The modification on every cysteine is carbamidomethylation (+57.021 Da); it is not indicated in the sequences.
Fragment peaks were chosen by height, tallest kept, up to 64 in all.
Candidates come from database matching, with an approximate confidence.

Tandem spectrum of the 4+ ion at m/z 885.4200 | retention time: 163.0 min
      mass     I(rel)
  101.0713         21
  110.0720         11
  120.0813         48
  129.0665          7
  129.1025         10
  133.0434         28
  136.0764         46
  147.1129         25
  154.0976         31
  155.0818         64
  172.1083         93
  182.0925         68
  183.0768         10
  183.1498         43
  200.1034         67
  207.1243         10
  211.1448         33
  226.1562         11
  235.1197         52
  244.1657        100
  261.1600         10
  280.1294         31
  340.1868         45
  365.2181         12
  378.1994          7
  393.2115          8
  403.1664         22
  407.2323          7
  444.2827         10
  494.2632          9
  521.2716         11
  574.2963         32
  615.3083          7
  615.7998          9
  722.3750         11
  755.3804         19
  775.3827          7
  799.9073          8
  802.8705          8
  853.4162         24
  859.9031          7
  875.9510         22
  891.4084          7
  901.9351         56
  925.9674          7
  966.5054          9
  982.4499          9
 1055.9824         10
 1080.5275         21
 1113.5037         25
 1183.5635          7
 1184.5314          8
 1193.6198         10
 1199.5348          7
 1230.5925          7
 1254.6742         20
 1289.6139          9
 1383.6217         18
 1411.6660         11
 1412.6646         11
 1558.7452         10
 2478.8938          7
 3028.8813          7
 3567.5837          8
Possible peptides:
#1 QAPLEPHPLCGLDFCPTNCHINLMEVSYPK with an M+1 precursor (75%)
#2 QAPLEPHPLCGLDFCPTN(+0.98)CHINLMEVSYPK (15%)
The 1 Da shift has two readings: isotope or deamidation.
Protein: Phosphatidylinositol 3,4,5-trisphosphate-dependent Rac exchanger 1 protein (PREX1, Q8TCU6)
Residues: 954-983
Fragment annotation for the leading candidate: 147.1129: y1 +K, 244.1657: y2 +P, 407.2323: y3 +Y, 494.2632: y4 +S, 722.3750: y6 +EV, 853.4162: y7 +M, 966.5054: y8 +L, 1080.5275: y9 +N, 1193.6198: y10 +I, 901.9351: y15++, 200.1034: b2 +QA, 982.4499: b25+++, 129.1025: y1-H2O, 226.1562: y2-H2O, 182.0925: b2-H2O, 183.0768: b2-NH3, 280.1294: b3-NH3, 393.2115: b4-NH3, 521.2716: b5-H2O, 755.3804: b7-H2O, 378.1994: b7-H2O++, 1183.5635: b11-NH3, 1411.6660: b13-NH3, 1558.7452: b14-NH3, 101.0713: a1, 172.1083: a2, 183.1498: internal PL-CO, 207.1243: internal PH-CO, 211.1448: internal PL, 235.1197: internal PH, 340.1868: internal PLE, 574.2963: internal PLEPH, 110.0720: Imm-H, 120.0813: Imm-F, 133.0434: Imm-C(cam), 136.0764: Imm-Y, 1412.6646: b13-NH3 isotope

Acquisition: The sample comes from Homo sapiens. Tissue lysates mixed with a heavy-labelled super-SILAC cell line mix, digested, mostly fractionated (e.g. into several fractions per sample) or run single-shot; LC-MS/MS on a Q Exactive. Conditions of this sample: strain: MCF7; material: cell line. Proteins were subjected to digestion with trypsin. Ions fragmented via HCD.